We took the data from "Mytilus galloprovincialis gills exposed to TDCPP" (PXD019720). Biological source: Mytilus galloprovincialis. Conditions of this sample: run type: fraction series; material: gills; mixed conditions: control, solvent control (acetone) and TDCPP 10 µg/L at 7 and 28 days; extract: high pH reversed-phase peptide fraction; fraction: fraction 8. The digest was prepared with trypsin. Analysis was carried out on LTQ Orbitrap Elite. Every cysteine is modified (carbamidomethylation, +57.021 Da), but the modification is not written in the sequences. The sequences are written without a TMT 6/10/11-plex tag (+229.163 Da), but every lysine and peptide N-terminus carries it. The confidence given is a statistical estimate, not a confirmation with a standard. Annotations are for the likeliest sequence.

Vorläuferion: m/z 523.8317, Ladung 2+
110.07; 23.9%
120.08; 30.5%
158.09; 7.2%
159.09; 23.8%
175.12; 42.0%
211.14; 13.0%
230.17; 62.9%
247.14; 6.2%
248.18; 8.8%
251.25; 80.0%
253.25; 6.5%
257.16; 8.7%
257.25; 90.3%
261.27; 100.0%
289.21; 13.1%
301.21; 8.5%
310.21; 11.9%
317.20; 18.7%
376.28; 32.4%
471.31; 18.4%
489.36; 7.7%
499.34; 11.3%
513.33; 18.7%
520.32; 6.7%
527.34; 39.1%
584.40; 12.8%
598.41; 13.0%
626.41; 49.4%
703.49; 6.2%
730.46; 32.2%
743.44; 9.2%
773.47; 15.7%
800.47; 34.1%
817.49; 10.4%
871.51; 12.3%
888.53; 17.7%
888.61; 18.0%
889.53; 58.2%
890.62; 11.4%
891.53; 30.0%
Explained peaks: 175.12: y1; 520.32: y4; 730.46: y6; 317.20: b1; 527.34: b3; 626.41: b4; 773.47: b5; 158.09: y1-NH3; 257.16: y2-NH3; 289.21: a1; 499.34: a3; 598.41: a4; 310.21: int(PLV); 120.08: imm. F; 230.17: whole tag
ID: SPLVFVR
Estimated probability: 98%
Modifications: only the fixed ones | Formula: C47[13C]4H84N11[15N]O11 | Calculated monoisotopic mass: 1045.6487 Da | Precursor mass error: +0.1 ppm | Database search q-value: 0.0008 | Protein: Sodium/potassium-transporting ATPase subunit beta (MGAL_10B032389, A0A8B6F795) | Location: 288-294 | Organism: Mytilus galloprovincialis | Measured neutral mass: 1045.649 Da